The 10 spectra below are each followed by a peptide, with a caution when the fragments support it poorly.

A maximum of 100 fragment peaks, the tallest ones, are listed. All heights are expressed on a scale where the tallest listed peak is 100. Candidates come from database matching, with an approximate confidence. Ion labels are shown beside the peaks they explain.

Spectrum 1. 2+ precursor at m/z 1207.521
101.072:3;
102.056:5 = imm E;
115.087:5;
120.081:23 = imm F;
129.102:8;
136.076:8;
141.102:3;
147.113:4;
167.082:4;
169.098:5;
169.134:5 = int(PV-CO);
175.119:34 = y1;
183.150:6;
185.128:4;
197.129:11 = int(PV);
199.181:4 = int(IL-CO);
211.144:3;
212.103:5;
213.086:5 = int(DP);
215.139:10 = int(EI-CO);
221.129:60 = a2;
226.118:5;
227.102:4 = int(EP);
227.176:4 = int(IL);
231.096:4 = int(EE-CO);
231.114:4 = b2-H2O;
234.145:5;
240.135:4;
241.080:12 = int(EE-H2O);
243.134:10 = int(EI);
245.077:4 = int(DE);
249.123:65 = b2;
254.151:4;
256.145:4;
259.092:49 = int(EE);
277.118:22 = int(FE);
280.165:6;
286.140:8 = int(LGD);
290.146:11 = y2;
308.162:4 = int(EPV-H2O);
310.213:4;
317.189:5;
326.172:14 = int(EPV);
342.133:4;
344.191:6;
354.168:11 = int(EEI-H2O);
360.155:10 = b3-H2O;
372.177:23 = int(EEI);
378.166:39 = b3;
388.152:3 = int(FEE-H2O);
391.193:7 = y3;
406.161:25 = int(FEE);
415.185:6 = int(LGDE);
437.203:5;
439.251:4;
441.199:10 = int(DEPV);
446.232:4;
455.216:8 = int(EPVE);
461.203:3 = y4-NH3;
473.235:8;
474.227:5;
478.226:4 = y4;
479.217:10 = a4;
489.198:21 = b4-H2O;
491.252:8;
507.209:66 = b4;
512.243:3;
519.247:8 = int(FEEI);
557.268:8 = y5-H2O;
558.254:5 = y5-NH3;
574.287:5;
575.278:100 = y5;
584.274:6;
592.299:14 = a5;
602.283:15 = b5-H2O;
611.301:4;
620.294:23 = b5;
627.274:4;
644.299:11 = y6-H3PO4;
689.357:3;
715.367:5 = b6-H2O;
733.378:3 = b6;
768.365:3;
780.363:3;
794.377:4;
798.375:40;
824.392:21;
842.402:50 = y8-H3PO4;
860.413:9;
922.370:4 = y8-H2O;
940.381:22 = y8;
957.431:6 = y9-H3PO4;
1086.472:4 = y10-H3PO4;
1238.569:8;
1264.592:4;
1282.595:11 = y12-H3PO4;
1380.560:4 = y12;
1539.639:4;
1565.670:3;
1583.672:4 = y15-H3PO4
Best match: TFEEILGDEPVEDPTS(+79.97)PSTDR
Probability correct: 0.98
Protein's organism: Neurospora crassa; Neutral mass: 2413.027 Da

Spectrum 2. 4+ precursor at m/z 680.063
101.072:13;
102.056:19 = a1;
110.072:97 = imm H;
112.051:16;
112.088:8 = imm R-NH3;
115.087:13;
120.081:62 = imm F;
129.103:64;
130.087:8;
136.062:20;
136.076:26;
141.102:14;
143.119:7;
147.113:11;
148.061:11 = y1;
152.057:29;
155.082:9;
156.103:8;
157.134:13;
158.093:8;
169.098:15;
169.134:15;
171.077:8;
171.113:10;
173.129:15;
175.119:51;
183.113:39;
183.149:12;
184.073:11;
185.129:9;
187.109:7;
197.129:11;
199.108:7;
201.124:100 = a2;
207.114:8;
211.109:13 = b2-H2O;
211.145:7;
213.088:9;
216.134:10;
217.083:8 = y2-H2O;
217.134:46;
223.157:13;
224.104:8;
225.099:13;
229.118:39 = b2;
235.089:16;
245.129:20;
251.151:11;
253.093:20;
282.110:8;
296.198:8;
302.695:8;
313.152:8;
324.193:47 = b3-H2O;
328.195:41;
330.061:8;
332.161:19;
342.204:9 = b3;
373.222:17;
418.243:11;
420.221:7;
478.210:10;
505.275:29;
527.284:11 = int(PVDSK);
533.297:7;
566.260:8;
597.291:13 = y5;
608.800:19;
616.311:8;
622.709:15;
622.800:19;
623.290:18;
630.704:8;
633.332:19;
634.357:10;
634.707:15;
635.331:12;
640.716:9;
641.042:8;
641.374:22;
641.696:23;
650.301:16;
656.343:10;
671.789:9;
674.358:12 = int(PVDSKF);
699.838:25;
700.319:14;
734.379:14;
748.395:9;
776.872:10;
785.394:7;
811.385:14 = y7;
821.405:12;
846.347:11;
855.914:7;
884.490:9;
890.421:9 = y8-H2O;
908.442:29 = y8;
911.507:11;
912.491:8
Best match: EVLAPFS(+79.97)MSHTNGRTTPVDSKFSE
Probability correct: 0.35
Not ruled out: EVLAPFSMSHTNGRTT(+79.97)PVDSKFSE - 0.20; EVLAPFSMS(+79.97)HTNGRTTPVDSKFSE - 0.20; EVLAPFSMSHT(+79.97)NGRTTPVDSKFSE - 0.10
Protein's organism: Neurospora crassa; Neutral mass: 2716.223 Da
Likely co-fragmented peptide: NHDRGPGS(+79.97)RDGIPGPGSASSTQSATAR, charge 4, m/z 679.81; its peaks: y1 175.119, y4 418.243, y5 505.275, y6 633.332, y7 734.379

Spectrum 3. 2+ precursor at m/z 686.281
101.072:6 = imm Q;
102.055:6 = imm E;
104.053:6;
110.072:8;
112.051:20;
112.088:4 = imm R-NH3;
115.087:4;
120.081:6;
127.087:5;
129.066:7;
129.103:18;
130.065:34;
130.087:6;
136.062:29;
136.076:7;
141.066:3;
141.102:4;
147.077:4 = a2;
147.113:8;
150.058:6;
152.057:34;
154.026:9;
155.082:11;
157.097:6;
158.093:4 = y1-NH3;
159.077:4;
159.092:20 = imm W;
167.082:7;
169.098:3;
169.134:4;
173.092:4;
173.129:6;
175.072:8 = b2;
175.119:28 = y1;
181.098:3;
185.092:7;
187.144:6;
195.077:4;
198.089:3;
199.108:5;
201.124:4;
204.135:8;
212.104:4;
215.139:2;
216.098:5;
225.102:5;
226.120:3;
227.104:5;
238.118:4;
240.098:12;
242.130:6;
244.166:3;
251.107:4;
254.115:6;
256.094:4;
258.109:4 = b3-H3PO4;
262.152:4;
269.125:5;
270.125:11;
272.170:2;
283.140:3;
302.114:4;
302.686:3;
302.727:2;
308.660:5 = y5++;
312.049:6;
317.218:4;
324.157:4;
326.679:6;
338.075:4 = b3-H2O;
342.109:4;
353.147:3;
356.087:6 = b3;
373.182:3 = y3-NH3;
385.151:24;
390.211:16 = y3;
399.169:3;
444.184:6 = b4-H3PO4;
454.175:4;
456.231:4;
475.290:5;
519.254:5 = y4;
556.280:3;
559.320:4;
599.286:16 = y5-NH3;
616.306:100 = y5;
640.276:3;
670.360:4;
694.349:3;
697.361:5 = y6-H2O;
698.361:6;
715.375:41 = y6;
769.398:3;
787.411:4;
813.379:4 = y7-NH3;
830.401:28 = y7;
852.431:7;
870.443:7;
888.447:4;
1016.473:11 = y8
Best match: SST(+79.97)WDVPESQR
Probability correct: 0.55
Not ruled out: SS(+79.97)TWDVPESQR - 0.25; S(+79.97)STWDVPESQR - 0.15
Protein's organism: Neurospora crassa; Neutral mass: 1370.547 Da

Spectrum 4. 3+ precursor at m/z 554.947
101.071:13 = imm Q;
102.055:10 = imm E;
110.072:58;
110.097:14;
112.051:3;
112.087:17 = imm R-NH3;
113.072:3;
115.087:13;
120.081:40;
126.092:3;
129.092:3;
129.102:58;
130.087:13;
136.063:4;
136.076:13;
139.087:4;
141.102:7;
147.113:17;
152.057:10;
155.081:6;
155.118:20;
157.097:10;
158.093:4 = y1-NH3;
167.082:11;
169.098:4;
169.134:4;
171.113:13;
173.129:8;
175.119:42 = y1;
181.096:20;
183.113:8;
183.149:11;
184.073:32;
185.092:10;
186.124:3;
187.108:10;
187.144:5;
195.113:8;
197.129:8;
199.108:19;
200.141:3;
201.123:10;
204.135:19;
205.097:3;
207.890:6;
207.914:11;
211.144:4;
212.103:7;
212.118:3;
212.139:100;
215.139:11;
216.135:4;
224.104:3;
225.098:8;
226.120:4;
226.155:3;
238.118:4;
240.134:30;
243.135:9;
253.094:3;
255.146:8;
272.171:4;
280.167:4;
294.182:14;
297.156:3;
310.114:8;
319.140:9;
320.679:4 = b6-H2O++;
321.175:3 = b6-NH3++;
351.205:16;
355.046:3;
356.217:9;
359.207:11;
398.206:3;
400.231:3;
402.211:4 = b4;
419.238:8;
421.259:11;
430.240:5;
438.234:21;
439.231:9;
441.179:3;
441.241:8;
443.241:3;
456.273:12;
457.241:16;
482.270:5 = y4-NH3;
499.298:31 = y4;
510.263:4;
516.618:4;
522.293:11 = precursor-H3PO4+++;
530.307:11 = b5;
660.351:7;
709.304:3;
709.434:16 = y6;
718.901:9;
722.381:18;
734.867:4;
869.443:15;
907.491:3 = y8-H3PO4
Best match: RGSTKQES(+79.97)PLPNIR
Probability correct: 0.90
Protein's organism: Neurospora crassa; Neutral mass: 1661.819 Da

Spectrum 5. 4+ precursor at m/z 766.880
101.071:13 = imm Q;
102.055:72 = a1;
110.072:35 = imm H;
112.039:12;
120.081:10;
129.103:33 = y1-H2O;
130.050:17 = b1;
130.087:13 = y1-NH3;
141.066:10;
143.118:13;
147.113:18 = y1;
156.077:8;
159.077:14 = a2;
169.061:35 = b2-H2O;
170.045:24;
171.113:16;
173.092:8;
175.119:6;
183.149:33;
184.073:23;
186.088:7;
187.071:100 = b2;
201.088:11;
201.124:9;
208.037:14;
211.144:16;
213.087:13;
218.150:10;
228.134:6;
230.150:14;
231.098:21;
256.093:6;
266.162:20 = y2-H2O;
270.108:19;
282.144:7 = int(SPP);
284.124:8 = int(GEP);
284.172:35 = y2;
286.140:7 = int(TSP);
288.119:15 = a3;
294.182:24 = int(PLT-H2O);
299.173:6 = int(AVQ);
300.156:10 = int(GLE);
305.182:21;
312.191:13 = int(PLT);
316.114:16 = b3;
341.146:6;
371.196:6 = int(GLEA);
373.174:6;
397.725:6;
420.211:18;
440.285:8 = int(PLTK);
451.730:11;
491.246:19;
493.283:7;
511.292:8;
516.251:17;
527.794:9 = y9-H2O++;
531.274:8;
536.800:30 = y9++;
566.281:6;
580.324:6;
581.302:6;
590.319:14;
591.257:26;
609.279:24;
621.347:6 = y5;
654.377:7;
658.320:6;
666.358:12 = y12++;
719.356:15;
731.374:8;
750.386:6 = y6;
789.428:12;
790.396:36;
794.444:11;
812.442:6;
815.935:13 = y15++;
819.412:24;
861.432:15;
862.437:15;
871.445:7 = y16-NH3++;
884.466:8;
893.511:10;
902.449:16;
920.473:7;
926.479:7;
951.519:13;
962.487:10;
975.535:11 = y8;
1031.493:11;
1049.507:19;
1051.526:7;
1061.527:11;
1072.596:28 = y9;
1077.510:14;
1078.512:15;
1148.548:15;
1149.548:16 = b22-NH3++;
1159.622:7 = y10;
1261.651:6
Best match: (+42.01)-SGEPLTKVDS(+79.97)AVQGLEATSPPKESHIHK
Probability correct: 0.55
Not ruled out: (+42.01)-SGEPLT(+79.97)KVDSAVQGLEATSPPKESHIHK - 0.35
Protein's organism: Neurospora crassa; Neutral mass: 3063.491 Da

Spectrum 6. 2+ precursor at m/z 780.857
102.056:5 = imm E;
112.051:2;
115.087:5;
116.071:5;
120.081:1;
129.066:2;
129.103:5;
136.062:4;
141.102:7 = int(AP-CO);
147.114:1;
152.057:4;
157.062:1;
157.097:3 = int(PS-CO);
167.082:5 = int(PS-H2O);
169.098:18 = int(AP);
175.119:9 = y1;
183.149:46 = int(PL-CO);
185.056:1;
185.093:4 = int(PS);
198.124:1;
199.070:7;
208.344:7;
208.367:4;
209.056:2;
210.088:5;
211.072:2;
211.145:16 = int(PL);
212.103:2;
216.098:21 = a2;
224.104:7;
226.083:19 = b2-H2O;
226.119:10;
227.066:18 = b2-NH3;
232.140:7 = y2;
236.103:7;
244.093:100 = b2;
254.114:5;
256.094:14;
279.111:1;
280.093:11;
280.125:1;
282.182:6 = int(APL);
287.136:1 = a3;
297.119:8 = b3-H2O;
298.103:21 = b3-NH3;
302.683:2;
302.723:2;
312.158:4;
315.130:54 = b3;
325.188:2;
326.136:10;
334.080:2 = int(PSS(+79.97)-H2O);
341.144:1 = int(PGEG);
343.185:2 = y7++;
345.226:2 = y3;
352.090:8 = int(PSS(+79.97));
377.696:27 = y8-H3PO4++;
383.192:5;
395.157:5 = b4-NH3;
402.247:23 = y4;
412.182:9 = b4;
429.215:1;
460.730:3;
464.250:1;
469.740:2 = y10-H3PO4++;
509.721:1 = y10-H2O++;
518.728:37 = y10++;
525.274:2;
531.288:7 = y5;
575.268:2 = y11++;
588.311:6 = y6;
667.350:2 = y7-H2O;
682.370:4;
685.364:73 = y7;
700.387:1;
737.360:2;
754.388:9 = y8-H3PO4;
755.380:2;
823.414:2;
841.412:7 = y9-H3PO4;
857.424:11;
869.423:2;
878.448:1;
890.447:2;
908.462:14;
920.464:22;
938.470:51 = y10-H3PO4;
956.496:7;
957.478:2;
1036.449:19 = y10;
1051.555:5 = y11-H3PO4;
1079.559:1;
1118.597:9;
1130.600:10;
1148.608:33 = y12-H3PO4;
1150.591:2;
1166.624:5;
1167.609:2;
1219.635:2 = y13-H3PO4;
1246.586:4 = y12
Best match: NEAPLPSS(+79.97)PGEGLGR
Probability correct: 0.99
Protein's organism: Neurospora crassa; Neutral mass: 1559.699 Da

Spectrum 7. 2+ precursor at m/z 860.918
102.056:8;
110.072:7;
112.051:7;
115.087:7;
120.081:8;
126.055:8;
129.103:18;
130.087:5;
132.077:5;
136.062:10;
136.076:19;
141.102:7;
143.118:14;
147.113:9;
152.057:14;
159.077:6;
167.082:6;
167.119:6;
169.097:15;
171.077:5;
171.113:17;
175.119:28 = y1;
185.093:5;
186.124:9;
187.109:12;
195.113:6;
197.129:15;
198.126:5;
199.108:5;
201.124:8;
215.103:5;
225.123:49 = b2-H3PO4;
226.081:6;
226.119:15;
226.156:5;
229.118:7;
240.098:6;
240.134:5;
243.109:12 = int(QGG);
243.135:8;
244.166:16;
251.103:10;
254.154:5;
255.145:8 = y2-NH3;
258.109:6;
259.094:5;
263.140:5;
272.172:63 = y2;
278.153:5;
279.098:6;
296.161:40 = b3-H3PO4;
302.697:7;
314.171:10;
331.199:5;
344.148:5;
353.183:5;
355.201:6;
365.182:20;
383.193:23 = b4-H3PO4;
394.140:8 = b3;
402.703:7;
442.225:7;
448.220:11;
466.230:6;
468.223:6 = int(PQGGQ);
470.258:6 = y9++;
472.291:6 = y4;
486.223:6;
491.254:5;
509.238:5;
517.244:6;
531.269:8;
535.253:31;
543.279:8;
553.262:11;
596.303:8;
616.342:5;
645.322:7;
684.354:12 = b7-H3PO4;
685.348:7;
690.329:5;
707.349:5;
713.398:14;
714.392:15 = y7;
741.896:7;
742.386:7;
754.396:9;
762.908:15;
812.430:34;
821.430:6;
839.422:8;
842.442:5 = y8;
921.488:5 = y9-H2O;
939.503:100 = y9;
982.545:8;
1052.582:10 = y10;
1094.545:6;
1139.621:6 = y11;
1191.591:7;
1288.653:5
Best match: (+42.01)-S(+79.97)LASTSLPQGGQSIPR
Probability correct: 0.60
Not ruled out: (+42.01)-SLAS(+79.97)TSLPQGGQSIPR - 0.30; (+42.01)-SLAST(+79.97)SLPQGGQSIPR - 0.05
Protein's organism: Neurospora crassa; Neutral mass: 1719.821 Da

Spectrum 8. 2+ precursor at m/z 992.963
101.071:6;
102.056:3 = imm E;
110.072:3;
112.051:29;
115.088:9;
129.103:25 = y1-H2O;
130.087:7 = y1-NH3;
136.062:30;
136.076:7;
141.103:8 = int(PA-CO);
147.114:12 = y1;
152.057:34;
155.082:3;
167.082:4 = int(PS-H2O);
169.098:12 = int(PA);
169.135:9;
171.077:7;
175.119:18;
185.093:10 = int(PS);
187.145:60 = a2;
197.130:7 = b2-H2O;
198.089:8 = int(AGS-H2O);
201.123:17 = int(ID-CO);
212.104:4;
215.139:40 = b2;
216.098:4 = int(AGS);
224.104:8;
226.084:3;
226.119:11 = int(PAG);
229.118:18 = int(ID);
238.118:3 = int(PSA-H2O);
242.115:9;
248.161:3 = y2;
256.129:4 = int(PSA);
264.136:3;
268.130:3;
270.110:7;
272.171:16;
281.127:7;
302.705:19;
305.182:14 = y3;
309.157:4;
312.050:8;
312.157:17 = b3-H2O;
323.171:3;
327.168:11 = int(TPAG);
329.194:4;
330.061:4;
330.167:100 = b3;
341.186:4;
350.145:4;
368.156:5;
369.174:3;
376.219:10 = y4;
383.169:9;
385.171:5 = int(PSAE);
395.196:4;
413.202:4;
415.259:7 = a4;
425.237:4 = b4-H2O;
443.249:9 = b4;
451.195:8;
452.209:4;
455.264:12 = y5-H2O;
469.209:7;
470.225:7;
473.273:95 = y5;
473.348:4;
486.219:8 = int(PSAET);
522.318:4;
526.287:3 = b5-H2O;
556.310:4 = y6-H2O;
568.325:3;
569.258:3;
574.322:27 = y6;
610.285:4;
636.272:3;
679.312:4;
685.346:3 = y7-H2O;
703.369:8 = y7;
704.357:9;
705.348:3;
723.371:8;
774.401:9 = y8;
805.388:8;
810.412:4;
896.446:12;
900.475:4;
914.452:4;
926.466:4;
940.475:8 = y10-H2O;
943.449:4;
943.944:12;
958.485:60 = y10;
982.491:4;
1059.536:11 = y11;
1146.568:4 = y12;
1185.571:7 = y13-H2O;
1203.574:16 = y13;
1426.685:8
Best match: TIDLTS(+79.97)AGSTPSAETPAGTK
Probability correct: 0.60
Not ruled out: TIDLT(+79.97)SAGSTPSAETPAGTK - 0.35
Protein's organism: Neurospora crassa; Neutral mass: 1983.911 Da

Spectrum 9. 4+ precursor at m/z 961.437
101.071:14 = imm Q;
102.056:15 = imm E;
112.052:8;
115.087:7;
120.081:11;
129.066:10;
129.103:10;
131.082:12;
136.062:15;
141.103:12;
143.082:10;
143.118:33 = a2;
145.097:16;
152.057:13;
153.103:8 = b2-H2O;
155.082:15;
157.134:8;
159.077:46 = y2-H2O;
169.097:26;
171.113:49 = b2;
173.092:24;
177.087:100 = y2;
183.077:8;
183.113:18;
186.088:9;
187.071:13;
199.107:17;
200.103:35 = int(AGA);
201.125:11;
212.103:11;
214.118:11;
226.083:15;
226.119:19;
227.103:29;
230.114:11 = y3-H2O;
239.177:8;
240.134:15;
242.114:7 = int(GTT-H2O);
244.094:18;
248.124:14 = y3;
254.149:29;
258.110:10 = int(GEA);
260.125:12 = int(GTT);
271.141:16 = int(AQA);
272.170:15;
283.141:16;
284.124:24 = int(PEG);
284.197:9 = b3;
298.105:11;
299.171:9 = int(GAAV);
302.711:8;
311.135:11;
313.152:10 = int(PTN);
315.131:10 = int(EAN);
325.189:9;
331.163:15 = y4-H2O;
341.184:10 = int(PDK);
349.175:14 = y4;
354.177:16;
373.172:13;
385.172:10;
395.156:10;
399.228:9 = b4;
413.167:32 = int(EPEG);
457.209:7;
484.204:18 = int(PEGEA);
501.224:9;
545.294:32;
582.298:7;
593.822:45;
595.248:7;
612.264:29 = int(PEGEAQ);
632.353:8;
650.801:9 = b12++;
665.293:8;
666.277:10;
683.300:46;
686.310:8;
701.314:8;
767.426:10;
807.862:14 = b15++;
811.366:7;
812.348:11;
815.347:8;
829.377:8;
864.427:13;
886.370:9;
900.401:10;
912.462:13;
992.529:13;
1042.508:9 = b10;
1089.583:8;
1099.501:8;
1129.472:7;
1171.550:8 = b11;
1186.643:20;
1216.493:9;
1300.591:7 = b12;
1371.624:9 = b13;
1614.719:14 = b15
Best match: VAIDSPDKTDEEANEPEGEAQAPTNGTTEQAGAAVTASA
Probability correct: 0.90
Protein's organism: Neurospora crassa; Neutral mass: 3841.719 Da

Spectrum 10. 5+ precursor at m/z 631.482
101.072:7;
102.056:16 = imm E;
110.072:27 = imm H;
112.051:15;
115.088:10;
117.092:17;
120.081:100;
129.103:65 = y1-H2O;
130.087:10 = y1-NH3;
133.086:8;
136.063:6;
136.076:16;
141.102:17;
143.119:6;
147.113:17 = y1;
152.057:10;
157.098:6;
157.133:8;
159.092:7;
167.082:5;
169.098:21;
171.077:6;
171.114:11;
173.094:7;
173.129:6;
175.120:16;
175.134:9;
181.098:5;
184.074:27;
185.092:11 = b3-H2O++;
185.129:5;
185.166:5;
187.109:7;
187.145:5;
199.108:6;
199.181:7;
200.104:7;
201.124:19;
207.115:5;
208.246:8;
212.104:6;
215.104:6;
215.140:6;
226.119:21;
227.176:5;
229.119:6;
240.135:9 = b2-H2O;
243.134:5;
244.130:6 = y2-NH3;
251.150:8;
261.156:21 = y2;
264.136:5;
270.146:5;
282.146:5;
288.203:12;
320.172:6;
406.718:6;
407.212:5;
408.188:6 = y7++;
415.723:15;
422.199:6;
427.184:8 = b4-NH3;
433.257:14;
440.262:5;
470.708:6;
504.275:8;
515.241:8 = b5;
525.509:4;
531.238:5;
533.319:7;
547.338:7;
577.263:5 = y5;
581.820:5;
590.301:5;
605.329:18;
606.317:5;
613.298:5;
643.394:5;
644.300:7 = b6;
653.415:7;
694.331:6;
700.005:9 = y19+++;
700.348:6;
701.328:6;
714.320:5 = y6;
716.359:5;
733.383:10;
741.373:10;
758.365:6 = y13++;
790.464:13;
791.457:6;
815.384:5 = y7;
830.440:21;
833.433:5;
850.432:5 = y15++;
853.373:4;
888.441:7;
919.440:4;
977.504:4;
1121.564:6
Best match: KEEGAEGSTS(+79.97)PATEALKDITNETHNSDNK
Probability correct: 0.65
Not ruled out: KEEGAEGS(+79.97)TSPATEALKDITNETHNSDNK - 0.15; KEEGAEGST(+79.97)SPATEALKDITNETHNSDNK - 0.10
Protein's organism: Neurospora crassa; Neutral mass: 3152.374 Da

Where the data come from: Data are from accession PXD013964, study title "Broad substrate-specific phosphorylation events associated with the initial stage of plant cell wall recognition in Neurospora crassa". The origin of the sample is Neurospora crassa. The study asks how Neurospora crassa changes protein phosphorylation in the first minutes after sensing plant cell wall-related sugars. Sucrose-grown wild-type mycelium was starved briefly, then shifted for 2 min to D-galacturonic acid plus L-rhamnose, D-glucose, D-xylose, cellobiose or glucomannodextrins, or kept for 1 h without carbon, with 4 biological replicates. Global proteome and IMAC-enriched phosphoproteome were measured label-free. Peptides were generated by digestion with trypsin. Data were collected on Q Exactive.